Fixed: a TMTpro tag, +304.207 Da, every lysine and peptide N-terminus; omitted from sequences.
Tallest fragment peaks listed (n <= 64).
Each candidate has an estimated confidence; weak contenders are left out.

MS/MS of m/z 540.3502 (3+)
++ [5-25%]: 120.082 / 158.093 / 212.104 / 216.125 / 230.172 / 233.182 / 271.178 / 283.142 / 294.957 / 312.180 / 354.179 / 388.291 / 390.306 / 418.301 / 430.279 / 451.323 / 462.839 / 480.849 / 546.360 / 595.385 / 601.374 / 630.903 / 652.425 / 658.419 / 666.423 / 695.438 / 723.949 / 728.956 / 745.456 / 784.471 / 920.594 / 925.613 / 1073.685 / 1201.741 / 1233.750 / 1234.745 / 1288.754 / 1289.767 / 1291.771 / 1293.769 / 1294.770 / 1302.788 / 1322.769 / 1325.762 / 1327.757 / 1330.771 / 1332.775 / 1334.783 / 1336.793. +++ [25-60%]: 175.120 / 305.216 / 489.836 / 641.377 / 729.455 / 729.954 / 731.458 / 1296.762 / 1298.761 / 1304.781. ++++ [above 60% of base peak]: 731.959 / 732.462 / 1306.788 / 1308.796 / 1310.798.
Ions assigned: y(1)+ (175.120); y(4)+ (430.279); y(6)+ (641.377); y(7)+ (1073.685); y(8)+ (1201.741); y(8)++ (601.374); b(1)+ (418.301); b(2)+ (546.360); b(3)++ (489.836); b(5)++ (595.385); b(6)++ (630.903); b(7)++ (666.423); y(1)-NH3+ (158.093); y(2)-NH3+ (271.178); a(1)+ (390.306); int(PNA) (283.142); int(PNAA) (354.179); cleaved tag (305.216)
Likeliest peptide: LQKPNAAIR, probability 0.99
Chemical formula: C60[13C]14H129N17[15N]4O18 | Monoisotopic mass: 1618.0176 Da | Error: +6.9 ppm | Bonds covered: 7 of 8 | From protein: Hsc70-interacting protein (St13, Q99L47) | Protein's organism: Mus musculus | Observed mass: 1618.029 Da

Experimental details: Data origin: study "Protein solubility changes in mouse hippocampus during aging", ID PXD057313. The sample derives from Mus musculus. Conditions of this sample: run type: fraction series; material: hippocampus; fraction: 20. Protein cleavage by trypsin. Note that the data were acquired on Orbitrap Exploris 480 with HCD fragmentation.